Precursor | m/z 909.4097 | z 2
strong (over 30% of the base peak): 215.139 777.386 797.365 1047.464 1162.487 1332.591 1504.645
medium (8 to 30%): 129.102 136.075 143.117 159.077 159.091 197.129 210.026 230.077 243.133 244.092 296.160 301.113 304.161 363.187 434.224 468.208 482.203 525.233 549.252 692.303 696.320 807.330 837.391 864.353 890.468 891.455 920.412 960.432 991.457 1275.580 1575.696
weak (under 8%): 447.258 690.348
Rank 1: ELAD(cam)GIDSYTFDASEK
Confidence in the match: highly likely
PTMs: carbamidomethylation on D4; Elemental formula: C78H116N18O32; Share of listed intensity explained: 69%; Observed mass: 1816.805 Da; Stretches of unproven order: E1-L2, S14-K16
Fragment matches: [(129.102, "y1-H2O"), (136.075, "Imm-Y"), (159.077, "internal AS"), (215.139, "a2"), (230.077, "internal D(cam)G"), (243.133, "b2"), (244.092, "internal AD(cam)"), (296.160, "b3-H2O"), (301.113, "internal AD(cam)G"), (363.187, "y3"), (434.224, "y4"), (468.208, "b4-H2O"), (525.233, "b5-H2O"), (549.252, "y5"), (696.320, "y6"), (797.365, "y7"), (960.432, "y8"), (1047.464, "y9"), (1162.487, "y10"), (1275.580, "y11"), (1332.591, "y12"), (1504.645, "y13"), (1575.696, "y14")]

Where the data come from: Derived from Flavobacterium johnsoniae. Sample conditions: strain: CJ1827 (streptomycin-resistant derivative of ATCC 17061); material: cell lysate; medium: Casitone Yeast Extract (CYE); extract: anti-GFP co-immunoprecipitation after DSSO cross-linking. Proteolytic enzyme: trypsin. The mass spectrometer was Q Exactive Plus. Where isotope peaks gave a fragment's charge, it was converted to its singly charged m/z.